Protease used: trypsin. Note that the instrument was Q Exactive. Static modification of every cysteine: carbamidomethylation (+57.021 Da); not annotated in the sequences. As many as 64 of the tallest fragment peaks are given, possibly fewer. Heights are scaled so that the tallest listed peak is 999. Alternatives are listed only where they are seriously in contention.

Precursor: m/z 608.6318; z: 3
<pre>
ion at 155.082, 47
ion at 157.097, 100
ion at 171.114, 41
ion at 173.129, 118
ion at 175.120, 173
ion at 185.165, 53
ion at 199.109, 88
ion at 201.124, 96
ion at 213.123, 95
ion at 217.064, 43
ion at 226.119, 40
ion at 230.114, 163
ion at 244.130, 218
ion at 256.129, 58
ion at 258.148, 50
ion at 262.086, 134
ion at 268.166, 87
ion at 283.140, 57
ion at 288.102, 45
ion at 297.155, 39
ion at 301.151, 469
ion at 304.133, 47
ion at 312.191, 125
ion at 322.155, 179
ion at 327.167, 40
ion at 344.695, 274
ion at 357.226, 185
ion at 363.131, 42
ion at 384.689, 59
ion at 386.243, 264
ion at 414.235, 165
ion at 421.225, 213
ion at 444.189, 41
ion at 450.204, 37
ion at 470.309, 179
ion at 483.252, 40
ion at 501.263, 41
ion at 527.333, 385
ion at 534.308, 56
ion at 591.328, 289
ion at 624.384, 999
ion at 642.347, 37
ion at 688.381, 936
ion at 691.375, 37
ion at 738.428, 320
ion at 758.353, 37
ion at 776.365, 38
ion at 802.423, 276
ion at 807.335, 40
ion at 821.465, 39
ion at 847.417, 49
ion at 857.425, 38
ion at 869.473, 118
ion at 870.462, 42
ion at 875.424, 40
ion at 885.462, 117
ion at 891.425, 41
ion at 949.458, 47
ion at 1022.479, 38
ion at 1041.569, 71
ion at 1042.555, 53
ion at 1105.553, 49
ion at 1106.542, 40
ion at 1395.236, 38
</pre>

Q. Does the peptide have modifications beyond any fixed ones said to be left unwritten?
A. Yes, the peptide is modified: oxidation on M11 and oxidation on M17.

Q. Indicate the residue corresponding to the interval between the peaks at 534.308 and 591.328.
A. Peak-to-peak difference 57.020; matches glycine (G), residue mass 57.021.

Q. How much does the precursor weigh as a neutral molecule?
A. In daltons, 1822.874, from (m/z − 1.00728) × 3.

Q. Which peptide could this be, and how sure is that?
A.
1) SGVGISSMGVM(+15.99)NPGLVM(+15.99)R: very strong

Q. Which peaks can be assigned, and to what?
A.
  155.082 internal-PG
  157.097 internal-GV
  171.114 internal-GI
  173.129 internal-IS-CO
  175.120 y_1
  201.124 internal-IS
  226.119 b_3-H2O
  244.130 b_3
  258.148 internal-GIS
  262.086 internal-M(+15.99)N
  268.166 internal-PGL
  283.140 b_4-H2O
  301.151 b_4
  304.133 internal-GVM(+15.99)
  322.155 y_2
  344.695 y_6++
  357.226 y_3-CH4SO
  363.131 internal-SSMG
  386.243 a_5
  414.235 b_5
  421.225 y_3
  470.309 y_4-CH4SO
  483.252 b_6-H2O
  501.263 b_6
  527.333 y_5-CH4SO
  534.308 y_4
  591.328 y_5
  624.384 y_6-CH4SO
  688.381 y_6
  738.428 y_7-CH4SO
  758.353 b_9-H2O
  776.365 b_9
  802.423 y_7
  857.425 b_10-H2O
  875.424 b_10
  885.462 y_8-CH4SO
  949.458 y_8
  1022.479 b_11
  1105.553 y_10

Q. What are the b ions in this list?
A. b3, b4, b5, b6, b9, b10 and b11.

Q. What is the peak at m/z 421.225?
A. At m/z 421.225: y_3, corresponding to the last 3 residues (VMR), charge 1+.